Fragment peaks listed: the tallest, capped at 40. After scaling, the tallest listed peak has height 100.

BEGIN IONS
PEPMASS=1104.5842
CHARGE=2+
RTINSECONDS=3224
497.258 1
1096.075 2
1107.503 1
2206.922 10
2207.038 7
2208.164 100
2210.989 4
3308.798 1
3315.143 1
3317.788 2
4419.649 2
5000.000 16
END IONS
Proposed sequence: KKLESDINELEIALDHANR
Match probability: 60%
Other contenders: none
Measured neutral mass: 2207.154 Da
Marked peaks:
- y4, 497.258
- p-17^2, 1096.075
- p, 2208.164

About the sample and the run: Species of origin: Adineta vaga. Recorded for this sample: material: whole animal soluble protein extract. Digestion: trypsin. Measurements were performed with timsTOF Pro as the instrument.